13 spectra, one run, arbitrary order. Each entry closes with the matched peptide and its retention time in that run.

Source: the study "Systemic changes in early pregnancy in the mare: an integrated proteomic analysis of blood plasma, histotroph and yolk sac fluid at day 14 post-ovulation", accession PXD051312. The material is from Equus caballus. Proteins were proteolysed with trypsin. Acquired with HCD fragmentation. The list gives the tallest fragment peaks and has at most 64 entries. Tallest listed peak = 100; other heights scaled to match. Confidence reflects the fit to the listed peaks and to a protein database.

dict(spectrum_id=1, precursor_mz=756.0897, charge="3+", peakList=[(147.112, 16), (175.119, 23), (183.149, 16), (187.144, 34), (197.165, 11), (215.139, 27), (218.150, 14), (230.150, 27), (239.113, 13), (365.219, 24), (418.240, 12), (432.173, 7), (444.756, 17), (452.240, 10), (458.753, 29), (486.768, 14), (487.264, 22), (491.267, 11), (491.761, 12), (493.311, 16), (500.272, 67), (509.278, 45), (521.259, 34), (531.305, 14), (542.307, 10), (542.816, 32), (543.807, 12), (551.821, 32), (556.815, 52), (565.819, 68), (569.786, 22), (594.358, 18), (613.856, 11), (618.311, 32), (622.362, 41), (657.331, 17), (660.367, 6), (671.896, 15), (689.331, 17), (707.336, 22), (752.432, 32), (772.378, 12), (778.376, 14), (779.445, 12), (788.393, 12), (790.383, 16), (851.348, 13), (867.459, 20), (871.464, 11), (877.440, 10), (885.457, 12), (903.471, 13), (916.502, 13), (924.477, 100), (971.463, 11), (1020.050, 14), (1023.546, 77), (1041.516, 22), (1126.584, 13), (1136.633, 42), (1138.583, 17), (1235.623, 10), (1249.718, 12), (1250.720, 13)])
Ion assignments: y1 +K at 147.112 | y2 +A at 218.150 | y3 +F at 365.219 | y4 +K at 493.311 | y5 +T at 594.358 | y7 +SA at 752.432 | y8 +D at 867.459 | y9 +G at 924.477 | y10 +V at 1023.546 | y11 +L at 1136.633 | y12 +L at 1249.718 | y19^2 at 1020.050 | b7 at 779.445 | b8 +H at 916.502 | b8^2 at 458.753 | b9^2 +T at 509.278 | b10^2 +L at 565.819 | b11^2 +L at 622.362 | b12^2 +V at 671.896 | b9-H2O^2 at 500.272 | b10-H2O^2 at 556.815 | internal TL-CO at 187.144 | internal TL at 215.139 | internal TK at 230.150 | internal HT at 239.113 | y12 isotope at 1250.720
Possible sequences:
- KVLEHTAHTLLVGDSATKFAK, probability 99%
tR = 57.8 min

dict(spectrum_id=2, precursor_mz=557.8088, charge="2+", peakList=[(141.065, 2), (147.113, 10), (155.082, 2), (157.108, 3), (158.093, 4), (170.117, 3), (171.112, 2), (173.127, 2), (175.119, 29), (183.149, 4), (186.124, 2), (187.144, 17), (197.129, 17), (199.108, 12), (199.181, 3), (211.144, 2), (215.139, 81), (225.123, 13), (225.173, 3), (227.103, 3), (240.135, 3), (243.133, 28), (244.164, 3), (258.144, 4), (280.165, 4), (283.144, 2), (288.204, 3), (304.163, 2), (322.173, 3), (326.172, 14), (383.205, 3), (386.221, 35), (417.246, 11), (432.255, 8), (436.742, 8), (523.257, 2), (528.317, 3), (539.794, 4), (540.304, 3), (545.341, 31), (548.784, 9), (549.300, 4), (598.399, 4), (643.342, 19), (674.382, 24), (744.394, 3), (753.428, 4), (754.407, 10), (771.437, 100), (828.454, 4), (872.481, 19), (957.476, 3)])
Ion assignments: y1 +K at 147.113 | y3 +RE at 432.255 | y4 +L at 545.341 | y5 +E at 674.382 | y6 +P at 771.437 | y6^2 at 386.221 | y7 +T at 872.481 | y7^2 at 436.742 | b2 +EL at 243.133 | y2-H2O at 258.144 | y4-NH3 at 528.317 | y6-H2O at 753.428 | y6-NH3 at 754.407 | b2-H2O at 225.123 | b3-H2O at 326.172 | a2 at 215.139 | p-NH3^2 at 549.300 | internal TP-CO at 171.112 | internal TP at 199.108 | internal PE at 227.103
Possible sequences:
- ELTPELREK, probability 99%
tR = 37.0 min

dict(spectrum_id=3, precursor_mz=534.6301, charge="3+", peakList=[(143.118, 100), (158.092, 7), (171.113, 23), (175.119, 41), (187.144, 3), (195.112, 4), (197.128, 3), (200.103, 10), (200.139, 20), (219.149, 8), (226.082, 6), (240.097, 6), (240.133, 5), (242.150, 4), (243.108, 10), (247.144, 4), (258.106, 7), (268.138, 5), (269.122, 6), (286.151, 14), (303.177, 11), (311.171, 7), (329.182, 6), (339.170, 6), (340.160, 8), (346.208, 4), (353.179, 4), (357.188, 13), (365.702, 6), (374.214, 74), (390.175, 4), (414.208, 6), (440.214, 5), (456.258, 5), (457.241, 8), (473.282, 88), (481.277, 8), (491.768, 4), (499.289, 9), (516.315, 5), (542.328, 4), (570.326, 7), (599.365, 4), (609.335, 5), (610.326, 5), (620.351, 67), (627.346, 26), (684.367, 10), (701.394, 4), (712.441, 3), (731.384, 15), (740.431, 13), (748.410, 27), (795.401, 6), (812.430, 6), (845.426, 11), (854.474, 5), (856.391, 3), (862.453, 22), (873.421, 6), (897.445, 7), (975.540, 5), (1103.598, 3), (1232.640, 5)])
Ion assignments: y1 +R at 175.119 | y2 +Q at 303.177 | y3 +A at 374.214 | y4 +V at 473.282 | y5 +F at 620.351 | y6 +Q at 748.410 | y7 +N at 862.453 | y8 +I at 975.540 | y9 +Q at 1103.598 | y10 +E at 1232.640 | b2 +GI at 171.113 | b3 +A at 242.150 | b5 +KE at 499.289 | b6 +Q at 627.346 | b7 +I at 740.431 | b8 +N at 854.474 | b9^2 +Q at 491.768 | y1-NH3 at 158.092 | y2-NH3 at 286.151 | y3-NH3 at 357.188 | y4-NH3 at 456.258 | y6-NH3 at 731.384 | y7-NH3 at 845.426 | b5-H2O at 481.277 | b6-H2O at 609.335 | a2 at 143.118 | internal AQ at 200.103 | internal AK at 200.139 | internal FV-CO at 219.149 | internal EQ-H2O at 240.097 | internal NQ at 243.108 | internal FV at 247.144 | internal EQ at 258.106 | internal AKE-H2O at 311.171 | internal AKE at 329.182 | internal NQF at 390.175 | internal AKEQ at 457.241
Possible sequences:
- GIAKEQINQFVAQR, probability 99%
tR = 58.8 min

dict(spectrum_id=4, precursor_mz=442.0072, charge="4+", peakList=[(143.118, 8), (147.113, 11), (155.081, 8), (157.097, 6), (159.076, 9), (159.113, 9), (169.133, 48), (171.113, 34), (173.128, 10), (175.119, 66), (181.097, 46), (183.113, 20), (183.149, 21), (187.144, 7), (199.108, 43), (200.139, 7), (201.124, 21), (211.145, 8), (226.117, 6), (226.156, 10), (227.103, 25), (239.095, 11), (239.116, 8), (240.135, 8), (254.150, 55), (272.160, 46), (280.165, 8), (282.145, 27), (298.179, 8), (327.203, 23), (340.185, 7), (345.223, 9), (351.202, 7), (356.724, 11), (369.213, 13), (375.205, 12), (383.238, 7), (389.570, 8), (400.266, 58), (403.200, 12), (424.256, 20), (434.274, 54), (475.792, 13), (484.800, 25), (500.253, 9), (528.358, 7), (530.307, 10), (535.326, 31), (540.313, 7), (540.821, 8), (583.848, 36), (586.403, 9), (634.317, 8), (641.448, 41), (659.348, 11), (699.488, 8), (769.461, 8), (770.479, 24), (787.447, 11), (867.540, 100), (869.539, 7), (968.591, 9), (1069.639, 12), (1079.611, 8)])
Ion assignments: y1 +R at 175.119 | y3 +PK at 400.266 | y4 +K at 528.358 | y5 +L at 641.448 | y6 +E at 770.479 | y7 +P at 867.540 | y7^2 at 434.274 | y8 +T at 968.591 | y8^2 at 484.800 | y9 +T at 1069.639 | y9^2 at 535.326 | y10^2 +P at 583.848 | y10^3 at 389.570 | b2 +LS at 201.124 | b3 +A at 272.160 | b4 +M at 403.200 | b5 +P at 500.253 | y3-NH3 at 383.238 | y8-H2O^2 at 475.792 | b2-H2O at 183.113 | b3-H2O at 254.150 | b15-NH3^2 at 787.447 | a2 at 173.128 | a4 at 375.205 | internal SA at 159.076 | internal PT-CO at 171.113 | internal PT-H2O at 181.097 | internal PT at 199.108 | internal KP at 226.156 | internal PE at 227.103 | internal PEL at 340.185
Possible sequences:
- LSAMPVPTTPELKPKR, probability 99%
tR = 59.2 min

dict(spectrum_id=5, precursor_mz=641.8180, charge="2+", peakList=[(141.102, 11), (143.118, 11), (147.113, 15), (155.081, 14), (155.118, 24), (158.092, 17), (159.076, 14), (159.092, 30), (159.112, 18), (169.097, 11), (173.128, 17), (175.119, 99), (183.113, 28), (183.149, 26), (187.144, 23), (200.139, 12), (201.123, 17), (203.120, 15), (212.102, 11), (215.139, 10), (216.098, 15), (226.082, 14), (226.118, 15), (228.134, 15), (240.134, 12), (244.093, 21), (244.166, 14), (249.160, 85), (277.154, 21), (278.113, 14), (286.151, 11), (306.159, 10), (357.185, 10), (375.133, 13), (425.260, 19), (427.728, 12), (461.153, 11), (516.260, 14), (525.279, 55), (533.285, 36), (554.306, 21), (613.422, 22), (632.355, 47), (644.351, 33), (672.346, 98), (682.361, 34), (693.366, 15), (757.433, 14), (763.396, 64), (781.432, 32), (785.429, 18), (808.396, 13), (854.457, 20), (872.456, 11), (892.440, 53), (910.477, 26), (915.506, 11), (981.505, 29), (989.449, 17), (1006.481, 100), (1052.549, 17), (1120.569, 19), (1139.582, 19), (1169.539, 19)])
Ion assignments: y1 +R at 175.119 | y2 +M at 306.159 | y4 +NL at 533.285 | y5 +V at 632.355 | y6 +M at 763.396 | y7 +E at 892.440 | y8 +N at 1006.481 | y9 +Y at 1169.539 | b2 +LY at 277.154 | y1-NH3 at 158.092 | y4-NH3 at 516.260 | y8-NH3 at 989.449 | a2 at 249.160 | internal NEM at 375.133
Possible sequences:
- LYNEMVNLMR, probability 99%
tR = 80.6 min

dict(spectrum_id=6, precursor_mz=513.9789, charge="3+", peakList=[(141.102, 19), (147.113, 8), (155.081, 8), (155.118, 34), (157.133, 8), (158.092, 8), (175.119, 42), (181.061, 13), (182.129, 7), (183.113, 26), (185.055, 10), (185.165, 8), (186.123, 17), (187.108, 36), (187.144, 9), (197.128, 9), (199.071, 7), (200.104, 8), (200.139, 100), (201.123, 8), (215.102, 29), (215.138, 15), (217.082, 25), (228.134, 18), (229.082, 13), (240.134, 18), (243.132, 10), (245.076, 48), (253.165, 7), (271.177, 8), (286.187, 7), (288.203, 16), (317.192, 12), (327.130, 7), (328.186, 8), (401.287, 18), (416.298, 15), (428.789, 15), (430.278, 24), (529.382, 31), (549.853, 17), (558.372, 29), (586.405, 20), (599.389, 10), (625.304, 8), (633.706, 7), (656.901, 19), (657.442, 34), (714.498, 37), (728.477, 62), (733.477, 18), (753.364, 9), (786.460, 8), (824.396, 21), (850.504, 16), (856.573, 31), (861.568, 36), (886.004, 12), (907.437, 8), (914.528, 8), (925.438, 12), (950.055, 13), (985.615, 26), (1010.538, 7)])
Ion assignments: y1 +R at 175.119 | y3 +AA at 317.192 | y4 +L at 430.278 | y5 +K at 558.372 | y6 +V at 657.442 | y7 +A at 728.477 | y8 +K at 856.573 | y8^2 at 428.789 | y9 +E at 985.615 | y10^2 +L at 549.853 | y11^2 +V at 599.389 | y12^2 +D at 656.901 | b2 +NI at 228.134 | y1-NH3 at 158.092 | y5-NH3^2 at 271.177 | a2 at 200.139 | internal IDV at 328.186
Possible sequences:
- NIDVLEKAVKLAAR, probability 99%
tR = 78.4 min

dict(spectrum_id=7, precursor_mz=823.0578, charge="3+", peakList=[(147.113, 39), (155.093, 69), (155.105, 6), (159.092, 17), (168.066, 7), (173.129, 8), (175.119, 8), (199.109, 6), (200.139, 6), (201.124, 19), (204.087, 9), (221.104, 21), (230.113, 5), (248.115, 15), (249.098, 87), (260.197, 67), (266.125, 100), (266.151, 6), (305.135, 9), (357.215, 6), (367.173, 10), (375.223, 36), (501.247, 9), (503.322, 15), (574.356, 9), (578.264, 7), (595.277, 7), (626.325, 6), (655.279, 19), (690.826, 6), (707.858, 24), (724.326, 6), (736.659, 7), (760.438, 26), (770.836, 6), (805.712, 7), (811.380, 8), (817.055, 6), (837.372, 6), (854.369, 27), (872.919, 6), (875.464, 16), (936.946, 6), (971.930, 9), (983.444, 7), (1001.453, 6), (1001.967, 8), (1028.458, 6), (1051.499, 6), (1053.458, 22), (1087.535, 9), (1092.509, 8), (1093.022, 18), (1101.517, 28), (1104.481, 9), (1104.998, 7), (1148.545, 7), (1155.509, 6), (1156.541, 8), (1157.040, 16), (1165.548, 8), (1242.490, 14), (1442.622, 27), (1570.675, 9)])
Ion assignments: y1 +K at 147.113 | y2 +L at 260.197 | y3 +D at 375.223 | y4 +K at 503.322 | y5 +A at 574.356 | y6 +W at 760.438 | y7 +D at 875.464 | y9 +PD at 1087.535 | y12^2 +GRN at 707.858 | y15^2 +NTD at 872.919 | y16^2 +Q at 936.946 | y17^2 +E at 1001.453 | y19^2 +TV at 1101.517 | y20^2 +Q at 1165.548 | b2 +HQ at 266.125 | b3 +T at 367.173 | b5 +VE at 595.277 | b7 +QN at 837.372 | b9 +TD at 1053.458 | b12^2 +GRN at 690.826 | b15^2 +PDD at 854.369 | b19^2 at 1104.481 | y3-H2O at 357.215 | y19-H2O^2 at 1092.509 | y19-NH3^2 at 1093.022 | y20-H2O^2 at 1156.541 | y20-NH3^2 at 1157.040 | b2-H2O at 248.115 | b2-NH3 at 249.098 | b5-NH3 at 578.264 | p-H2O^3 at 817.055 | internal TV-CO at 173.129 | internal AK at 200.139 | internal TV at 201.124 | internal QT at 230.113 | internal DWAK at 501.247 | W immonium at 159.092
Possible sequences:
- HQTVEQNTDGRNPDDWAKDLK, probability 99%
tR = 50.1 min

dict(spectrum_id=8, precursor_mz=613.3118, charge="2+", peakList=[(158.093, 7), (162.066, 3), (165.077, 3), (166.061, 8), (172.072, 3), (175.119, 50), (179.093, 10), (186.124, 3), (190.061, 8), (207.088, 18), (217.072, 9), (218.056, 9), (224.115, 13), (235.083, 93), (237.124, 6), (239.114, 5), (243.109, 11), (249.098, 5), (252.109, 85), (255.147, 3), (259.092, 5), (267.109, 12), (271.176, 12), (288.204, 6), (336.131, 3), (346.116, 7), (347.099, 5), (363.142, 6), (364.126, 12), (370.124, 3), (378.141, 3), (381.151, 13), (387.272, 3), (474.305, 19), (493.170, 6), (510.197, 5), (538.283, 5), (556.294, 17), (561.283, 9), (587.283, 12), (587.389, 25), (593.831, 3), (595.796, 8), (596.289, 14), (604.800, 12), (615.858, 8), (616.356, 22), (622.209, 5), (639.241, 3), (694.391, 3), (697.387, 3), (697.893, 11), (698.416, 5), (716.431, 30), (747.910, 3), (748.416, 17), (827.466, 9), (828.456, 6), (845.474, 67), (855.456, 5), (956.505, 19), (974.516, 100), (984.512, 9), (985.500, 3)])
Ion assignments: y1 +R at 175.119 | y2 +L at 288.204 | y3 +V at 387.272 | y4 +S at 474.305 | y5 +I at 587.389 | y6 +E at 716.431 | y7 +E at 845.474 | y8 +E at 974.516 | y9^2 +H at 556.294 | b2 +NH at 252.109 | b3 +E at 381.151 | b4 +E at 510.197 | b5 +E at 639.241 | y1-NH3 at 158.093 | y2-NH3 at 271.176 | y6-H2O at 698.416 | y7-H2O at 827.466 | y7-NH3 at 828.456 | y8-H2O at 956.505 | b2-NH3 at 235.083 | b3-H2O at 363.142 | b3-NH3 at 364.126 | b4-NH3 at 493.170 | b5-NH3 at 622.209 | a2 at 224.115 | p-NH3^2 at 604.800 | internal HE-CO at 239.114 | internal HE-H2O at 249.098 | internal EE at 259.092 | internal HE at 267.109
Possible sequences:
- NHEEEISVLR, probability 99%
tR = 42.4 min

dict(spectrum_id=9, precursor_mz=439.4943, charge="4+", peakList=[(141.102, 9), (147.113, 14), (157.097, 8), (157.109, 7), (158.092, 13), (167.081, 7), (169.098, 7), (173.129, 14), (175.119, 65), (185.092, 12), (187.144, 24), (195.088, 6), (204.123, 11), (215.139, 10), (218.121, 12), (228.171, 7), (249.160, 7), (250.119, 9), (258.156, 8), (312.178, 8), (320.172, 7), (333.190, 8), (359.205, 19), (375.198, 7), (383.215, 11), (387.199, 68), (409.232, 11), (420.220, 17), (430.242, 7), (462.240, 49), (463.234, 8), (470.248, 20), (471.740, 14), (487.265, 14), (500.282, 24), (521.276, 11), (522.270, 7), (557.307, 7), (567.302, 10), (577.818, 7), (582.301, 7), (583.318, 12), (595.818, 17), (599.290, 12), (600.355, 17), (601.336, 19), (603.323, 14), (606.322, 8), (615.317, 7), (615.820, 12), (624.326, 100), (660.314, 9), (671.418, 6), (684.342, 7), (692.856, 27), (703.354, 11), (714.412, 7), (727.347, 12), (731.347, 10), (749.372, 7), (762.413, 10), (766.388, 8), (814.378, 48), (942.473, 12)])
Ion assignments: y1 +R at 175.119 | y2 +H at 312.178 | y3 +A at 383.215 | y4 +S at 470.248 | y5 +E at 599.290 | y6 +Q at 727.347 | y7 +S at 814.378 | y8 +K at 942.473 | y8^2 at 471.740 | y9^2 +V at 521.276 | y10^2 +L at 577.818 | b2 +RT at 258.156 | b3 +E at 387.199 | b4 +I at 500.282 | b5 +T at 601.336 | b6 +L at 714.412 | y1-H2O at 157.109 | y1-NH3 at 158.092 | b5-H2O at 583.318 | a3 at 359.205 | internal IT-CO at 187.144 | internal IT at 215.139 | internal VK at 228.171
Possible sequences:
- RTEITLVKSQESAHR, probability 99%
tR = 32.5 min

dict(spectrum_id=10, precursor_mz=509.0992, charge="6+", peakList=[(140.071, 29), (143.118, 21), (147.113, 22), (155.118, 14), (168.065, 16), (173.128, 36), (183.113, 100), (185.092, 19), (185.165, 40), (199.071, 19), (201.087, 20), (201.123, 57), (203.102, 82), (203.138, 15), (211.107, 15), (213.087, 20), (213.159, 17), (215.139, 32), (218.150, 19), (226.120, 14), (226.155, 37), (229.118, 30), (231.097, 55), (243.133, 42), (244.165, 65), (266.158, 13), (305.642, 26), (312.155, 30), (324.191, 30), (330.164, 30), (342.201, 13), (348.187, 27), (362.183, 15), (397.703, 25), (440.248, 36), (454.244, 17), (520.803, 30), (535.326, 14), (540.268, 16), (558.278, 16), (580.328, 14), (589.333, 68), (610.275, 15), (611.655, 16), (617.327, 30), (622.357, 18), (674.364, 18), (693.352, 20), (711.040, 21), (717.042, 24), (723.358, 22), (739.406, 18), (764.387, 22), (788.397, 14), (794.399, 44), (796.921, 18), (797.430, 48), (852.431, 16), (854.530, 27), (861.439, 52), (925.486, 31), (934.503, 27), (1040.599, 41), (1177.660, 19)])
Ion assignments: y1 +K at 147.113 | y2 +P at 244.165 | y8 at 1040.599 | y8^2 at 520.803 | y9 +H at 1177.660 | y9^2 at 589.333 | y12^2 +NSV at 739.406 | y13^2 +D at 796.921 | y14^2 +E at 861.439 | y15^2 +K at 925.486 | y15^3 at 617.327 | y18^3 +EAV at 717.042 | b2 +EV at 229.118 | b3 +L at 342.201 | b5 +ES at 558.278 | y2-H2O at 226.155 | y9-H2O^2 at 580.328 | y14-H2O^2 at 852.431 | b2-H2O at 211.107 | b3-H2O at 324.191 | b5-H2O at 540.268 | a2 at 201.123 | internal LES-H2O at 312.155 | internal LES at 330.164
Possible sequences:
- EVLESLTEEAVKEDNSVHWTRPQKPK, probability 99%
tR = 74.1 min

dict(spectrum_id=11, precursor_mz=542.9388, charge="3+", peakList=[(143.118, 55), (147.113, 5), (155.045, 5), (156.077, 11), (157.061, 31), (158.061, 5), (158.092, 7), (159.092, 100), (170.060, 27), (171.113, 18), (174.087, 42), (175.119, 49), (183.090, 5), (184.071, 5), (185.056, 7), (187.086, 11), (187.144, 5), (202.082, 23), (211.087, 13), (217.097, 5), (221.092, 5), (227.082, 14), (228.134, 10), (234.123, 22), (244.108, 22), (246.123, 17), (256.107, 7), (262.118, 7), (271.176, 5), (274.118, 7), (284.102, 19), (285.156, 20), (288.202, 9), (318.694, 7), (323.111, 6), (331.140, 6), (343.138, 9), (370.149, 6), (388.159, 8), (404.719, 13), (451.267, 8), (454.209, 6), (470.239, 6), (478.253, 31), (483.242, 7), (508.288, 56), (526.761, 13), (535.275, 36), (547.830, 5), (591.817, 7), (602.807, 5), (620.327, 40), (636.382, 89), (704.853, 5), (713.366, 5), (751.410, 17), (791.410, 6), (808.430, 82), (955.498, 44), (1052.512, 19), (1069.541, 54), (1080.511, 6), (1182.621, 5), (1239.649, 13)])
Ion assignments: y1 +R at 175.119 | y2 +I at 288.202 | y3 +Y at 451.267 | y4 +G at 508.288 | y5 +K at 636.382 | y5^2 at 318.694 | y6 +D at 751.410 | y7 +G at 808.430 | y7^2 at 404.719 | y8 +F at 955.498 | y8^2 at 478.253 | y9 +N at 1069.541 | y9^2 at 535.275 | y10 +I at 1182.621 | y10^2 at 591.817 | y11 +G at 1239.649 | y11^2 at 620.327 | y12^2 +W at 713.366 | b2 +NS at 202.082 | b3 +W at 388.159 | y1-NH3 at 158.092 | y2-NH3 at 271.176 | y7-NH3 at 791.410 | y9-NH3 at 1052.512 | y9-NH3^2 at 526.761 | y12-NH3^2 at 704.853 | b2-H2O at 184.071 | b2-NH3 at 185.056 | b3-H2O at 370.149 | a2 at 174.087 | internal GI-CO at 143.118 | internal GI at 171.113 | internal GY at 221.092 | internal IN at 228.134 | internal NF-CO at 234.123 | internal WG at 244.108 | internal SW-CO at 246.123 | internal SW-H2O at 256.107 | internal NF at 262.118 | internal SW at 274.118 | internal GIN at 285.156 | internal SWG at 331.140 | W immonium at 159.092
Possible sequences:
- NSWGINFGDKGYIR, probability 99%
tR = 75.9 min

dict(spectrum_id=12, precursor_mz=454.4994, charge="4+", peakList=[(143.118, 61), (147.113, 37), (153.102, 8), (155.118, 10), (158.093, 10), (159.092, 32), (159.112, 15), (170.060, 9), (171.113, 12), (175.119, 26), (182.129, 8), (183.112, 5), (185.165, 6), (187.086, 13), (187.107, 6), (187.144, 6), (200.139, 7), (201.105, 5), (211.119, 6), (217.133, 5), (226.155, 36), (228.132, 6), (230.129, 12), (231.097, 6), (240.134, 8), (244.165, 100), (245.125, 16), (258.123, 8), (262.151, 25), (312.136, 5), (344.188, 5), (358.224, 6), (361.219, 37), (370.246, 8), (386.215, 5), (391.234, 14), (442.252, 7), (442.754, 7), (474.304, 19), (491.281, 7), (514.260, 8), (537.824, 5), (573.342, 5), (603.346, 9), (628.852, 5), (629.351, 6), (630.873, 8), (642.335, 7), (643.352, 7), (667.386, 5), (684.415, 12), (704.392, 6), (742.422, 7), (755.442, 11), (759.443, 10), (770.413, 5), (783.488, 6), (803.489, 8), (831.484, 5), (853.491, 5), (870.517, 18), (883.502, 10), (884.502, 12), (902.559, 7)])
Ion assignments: y1 +R at 175.119 | y2 +S at 262.151 | y3 +V at 361.219 | y4 +I at 474.304 | y5 +E at 603.346 | y6 +T at 704.392 | b6 at 755.442 | b7 +Q at 883.502 | b7^2 at 442.252 | y1-NH3 at 158.093 | y2-NH3 at 245.125 | y3-NH3 at 344.188 | internal ERLD at 514.260 | b7^2 isotope at 442.754
Possible sequences:
- LKERLDQPMTEIVSR, probability 99%
tR = 59.5 min

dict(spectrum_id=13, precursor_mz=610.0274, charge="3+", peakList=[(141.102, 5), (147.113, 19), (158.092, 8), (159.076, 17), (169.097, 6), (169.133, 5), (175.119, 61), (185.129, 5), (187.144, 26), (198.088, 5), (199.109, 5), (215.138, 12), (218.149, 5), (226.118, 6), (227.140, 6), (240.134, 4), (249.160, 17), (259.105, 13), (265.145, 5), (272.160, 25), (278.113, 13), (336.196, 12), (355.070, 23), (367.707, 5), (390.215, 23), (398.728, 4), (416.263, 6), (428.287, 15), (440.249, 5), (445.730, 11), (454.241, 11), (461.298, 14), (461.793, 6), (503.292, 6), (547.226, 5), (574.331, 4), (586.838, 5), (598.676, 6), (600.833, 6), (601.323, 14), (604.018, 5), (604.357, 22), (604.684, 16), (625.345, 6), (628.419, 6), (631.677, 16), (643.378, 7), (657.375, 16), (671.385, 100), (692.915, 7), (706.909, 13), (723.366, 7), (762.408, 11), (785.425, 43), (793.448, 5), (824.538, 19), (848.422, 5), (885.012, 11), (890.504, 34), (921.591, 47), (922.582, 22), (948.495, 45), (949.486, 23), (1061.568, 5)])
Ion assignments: y1 +R at 175.119 | y3 +LQ at 416.263 | y5 +IV at 628.419 | y7 +PV at 824.538 | y8 +P at 921.591 | y8^2 at 461.298 | b4^2 at 265.145 | b6^2 +LH at 390.215 | b7^2 +Q at 454.241 | b10^2 +PPV at 600.833 | b11^2 +I at 657.375 | b12^2 +V at 706.909 | y1-NH3 at 158.092 | b5-NH3 at 625.345 | b6-NH3 at 762.408 | b7-NH3^2 at 445.730 | p-H2O^3 at 604.018 | p-NH3^3 at 604.357
Possible sequences:
- RSERLHQPPVIVLQR, probability 99%
tR = 50.7 min